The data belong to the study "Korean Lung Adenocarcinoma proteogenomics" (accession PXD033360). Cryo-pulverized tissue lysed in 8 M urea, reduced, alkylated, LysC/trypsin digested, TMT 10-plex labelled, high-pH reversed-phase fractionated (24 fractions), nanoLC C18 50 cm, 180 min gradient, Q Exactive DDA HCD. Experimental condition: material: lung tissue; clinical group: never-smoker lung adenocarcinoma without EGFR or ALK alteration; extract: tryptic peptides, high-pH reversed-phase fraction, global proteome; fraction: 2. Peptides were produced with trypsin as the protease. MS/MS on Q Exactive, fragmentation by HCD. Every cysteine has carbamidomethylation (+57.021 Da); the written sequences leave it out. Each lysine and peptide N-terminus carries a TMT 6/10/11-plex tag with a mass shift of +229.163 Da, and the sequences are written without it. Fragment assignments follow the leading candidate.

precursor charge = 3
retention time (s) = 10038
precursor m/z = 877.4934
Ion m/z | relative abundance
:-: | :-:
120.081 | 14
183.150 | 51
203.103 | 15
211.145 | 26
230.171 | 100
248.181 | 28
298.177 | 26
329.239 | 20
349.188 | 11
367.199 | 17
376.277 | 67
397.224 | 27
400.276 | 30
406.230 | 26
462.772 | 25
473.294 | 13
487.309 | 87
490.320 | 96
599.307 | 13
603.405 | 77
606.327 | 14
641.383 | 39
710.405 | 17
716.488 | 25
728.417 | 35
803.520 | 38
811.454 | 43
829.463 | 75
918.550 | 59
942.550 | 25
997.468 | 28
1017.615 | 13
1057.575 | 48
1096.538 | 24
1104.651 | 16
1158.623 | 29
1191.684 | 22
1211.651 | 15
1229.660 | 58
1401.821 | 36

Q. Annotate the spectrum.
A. 376.28 (y1 +K) | 490.32 (y2 +N) | 603.41 (y3 +I) | 716.49 (y4 +L) | 803.52 (y5 +S) | 918.55 (y6 +D) | 1017.62 (y7 +V) | 1104.65 (y8 +S) | 1191.68 (y9 +S) | 1401.82 (y11 +PL) | 329.24 (b1 +V) | 400.28 (b2 +A) | 487.31 (b3 +S) | 641.38 (b5 +PG) | 728.42 (b6 +S) | 829.46 (b7 +T) | 942.55 (b8 +I) | 1057.58 (b9 +D) | 1158.62 (b10 +T) | 1229.66 (b11 +A) | 473.29 (y2-NH3) | 710.41 (b6-H2O) | 811.45 (b7-H2O) | 1211.65 (b11-H2O) | 183.15 (internal PL-CO) | 211.15 (internal PL) | 298.18 (internal PLS) | 599.31 (internal PLSSVD) | 230.17 (tag ion)

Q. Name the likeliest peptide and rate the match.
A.
1. VASPGSTIDTAPLSSVDSLINK, very high